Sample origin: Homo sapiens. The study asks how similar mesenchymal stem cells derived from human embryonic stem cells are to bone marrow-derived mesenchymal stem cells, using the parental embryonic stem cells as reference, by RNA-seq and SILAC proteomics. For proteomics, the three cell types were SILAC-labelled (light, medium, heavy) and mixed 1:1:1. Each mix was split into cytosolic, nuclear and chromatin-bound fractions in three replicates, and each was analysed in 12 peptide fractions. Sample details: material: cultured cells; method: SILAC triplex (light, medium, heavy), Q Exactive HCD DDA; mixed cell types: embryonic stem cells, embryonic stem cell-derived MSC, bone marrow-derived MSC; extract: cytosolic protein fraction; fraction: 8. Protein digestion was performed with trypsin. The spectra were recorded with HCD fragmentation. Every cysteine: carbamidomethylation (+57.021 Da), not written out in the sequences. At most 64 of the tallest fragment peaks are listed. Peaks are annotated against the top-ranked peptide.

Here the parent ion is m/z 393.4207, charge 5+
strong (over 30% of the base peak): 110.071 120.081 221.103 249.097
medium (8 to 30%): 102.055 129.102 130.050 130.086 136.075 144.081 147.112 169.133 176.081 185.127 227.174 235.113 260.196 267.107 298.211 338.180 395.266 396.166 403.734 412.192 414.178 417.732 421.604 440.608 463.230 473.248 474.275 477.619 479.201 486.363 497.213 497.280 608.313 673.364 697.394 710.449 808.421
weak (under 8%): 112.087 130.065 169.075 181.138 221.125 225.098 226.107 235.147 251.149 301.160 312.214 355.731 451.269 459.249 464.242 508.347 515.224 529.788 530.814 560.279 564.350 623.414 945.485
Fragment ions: {"147.112": "y1", "260.196": "y2", "486.363": "y4", "623.414": "y5", "312.214": "y5 2+", "710.449": "y6", "355.731": "y6 2+", "421.604": "y11 3+", "440.608": "y12 3+", "267.107": "b2", "414.178": "b3", "515.224": "b4", "129.102": "y1-H2O", "130.086": "y1-NH3", "249.097": "b2-H2O", "396.166": "b3-H2O", "497.213": "b4-H2O", "102.055": "a1", "225.098": "internal SH", "227.174": "internal LL", "251.149": "internal HL", "301.160": "internal GSR", "338.180": "internal LSH", "110.071": "imm H", "112.087": "imm R-NH3", "120.081": "imm F"}
Potential peptides:
  EHFTEGSRPVLSHLLLK - 0.99
Mass error: -0.8 ppm
Explained intensity: 58%
Order not shown by the fragments: E1-H2, S7-L11